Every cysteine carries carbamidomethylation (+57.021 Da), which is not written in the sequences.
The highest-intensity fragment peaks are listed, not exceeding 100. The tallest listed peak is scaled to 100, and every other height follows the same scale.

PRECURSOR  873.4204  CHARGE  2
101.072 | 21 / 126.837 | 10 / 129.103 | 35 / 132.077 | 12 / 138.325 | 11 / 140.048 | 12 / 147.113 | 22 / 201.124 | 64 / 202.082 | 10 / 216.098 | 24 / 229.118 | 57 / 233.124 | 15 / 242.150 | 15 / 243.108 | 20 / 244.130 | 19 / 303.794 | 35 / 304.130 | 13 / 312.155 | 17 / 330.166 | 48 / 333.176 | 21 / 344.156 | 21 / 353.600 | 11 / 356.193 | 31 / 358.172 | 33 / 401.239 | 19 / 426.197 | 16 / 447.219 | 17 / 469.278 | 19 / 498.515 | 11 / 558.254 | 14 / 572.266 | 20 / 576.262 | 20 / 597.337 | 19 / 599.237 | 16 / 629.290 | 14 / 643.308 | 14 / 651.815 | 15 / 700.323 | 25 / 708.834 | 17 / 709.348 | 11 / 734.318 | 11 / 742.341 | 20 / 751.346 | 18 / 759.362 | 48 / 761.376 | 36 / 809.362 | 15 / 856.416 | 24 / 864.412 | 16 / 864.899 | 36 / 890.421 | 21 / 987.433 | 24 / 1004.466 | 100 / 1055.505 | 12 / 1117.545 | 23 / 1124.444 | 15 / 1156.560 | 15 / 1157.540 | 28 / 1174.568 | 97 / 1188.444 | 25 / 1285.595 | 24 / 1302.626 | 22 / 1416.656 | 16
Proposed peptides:
1. DITNQGINEGKENGEK | firm, 99%
Molecular formula: C70H116N22O30 | Monoisotopic mass: 1744.8228 Da | Bond coverage: 12 of 15 | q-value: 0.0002 | Order taken from the database: D1-I2, G10-K11, G14-E15
Fragment annotation:
147.113: y1
333.176: y3
447.219: y4
576.262: y5
761.376: y7
890.421: y8
1004.466: y9
1117.545: y10
1174.568: y11
1302.626: y12
651.815: y12++
1416.656: y13
708.834: y13++
759.362: y14++
229.118: b2
330.166: b3
572.266: b5
629.290: b6
856.416: b8
129.103: y1-H2O
558.254: y5-H2O
987.433: y9-NH3
1156.560: y11-H2O
1157.540: y11-NH3
1285.595: y12-NH3
643.308: y12-NH3++
700.323: y13-NH3++
312.155: b3-H2O
426.197: b4-H2O
201.124: a2
864.412: precursor-H2O++
864.899: precursor-NH3++
216.098: int TN
243.108: int NQ
344.156: int TNQ
101.072: immonium Q

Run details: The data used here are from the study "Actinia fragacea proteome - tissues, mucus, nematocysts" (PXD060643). This sample is of Actinia fragacea origin. Recorded for this sample: extract: SDT buffer protein extract, trypsin digest. Digest: trypsin. The instrument was Q Exactive HF, and the fragmentation method was HCD.